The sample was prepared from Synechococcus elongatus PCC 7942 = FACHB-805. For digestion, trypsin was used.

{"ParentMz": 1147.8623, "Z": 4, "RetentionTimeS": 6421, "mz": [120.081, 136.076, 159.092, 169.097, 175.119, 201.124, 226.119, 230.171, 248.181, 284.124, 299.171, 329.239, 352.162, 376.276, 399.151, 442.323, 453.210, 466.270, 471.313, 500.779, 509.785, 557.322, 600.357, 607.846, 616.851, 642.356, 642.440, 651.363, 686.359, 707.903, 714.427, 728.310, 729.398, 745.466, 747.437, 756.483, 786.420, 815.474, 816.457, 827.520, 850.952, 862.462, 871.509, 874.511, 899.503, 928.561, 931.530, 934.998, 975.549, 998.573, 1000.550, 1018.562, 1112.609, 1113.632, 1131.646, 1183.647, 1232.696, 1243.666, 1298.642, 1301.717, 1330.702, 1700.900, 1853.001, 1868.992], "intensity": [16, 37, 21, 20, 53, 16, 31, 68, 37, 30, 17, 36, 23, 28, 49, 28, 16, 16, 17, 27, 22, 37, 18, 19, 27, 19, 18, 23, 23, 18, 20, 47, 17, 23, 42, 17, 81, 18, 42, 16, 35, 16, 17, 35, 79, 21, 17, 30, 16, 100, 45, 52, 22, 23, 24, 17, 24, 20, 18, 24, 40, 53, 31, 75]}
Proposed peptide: [TMT6plex]-ITSTLEGSITSIQAVYVPADDLTDPAPATTFAHLDATTVLSR (probable)
Modified residues: a TMT 6/10/11-plex tag on the N-terminus | Calculated mass: 4587.3799 Da | Cleavages seen: 16 of 41 | Observed mass: 4587.420 Da
Annotated peaks: 120.081 -> imm(F), 136.076 -> imm(Y), 175.119 -> y1, 230.171 -> whole tag, 284.124 -> internal-PAD, 299.171 -> internal-QAV, 399.151 -> internal-PADD, 745.466 -> b5, 747.437 -> y7, 850.952 -> y16²⁺, 862.462 -> y8, 874.511 -> b6, 931.530 -> b7, 934.998 -> y18²⁺, 975.549 -> y9, 1000.550 -> b8-H2O, 1018.562 -> b8, 1112.609 -> y10, 1113.632 -> b9-H2O, 1131.646 -> b9, 1183.647 -> y11, 1232.696 -> b10, 1298.642 -> y25²⁺, 1301.717 -> b11-H2O, 1330.702 -> y12, 1700.900 -> y16, 1868.992 -> y18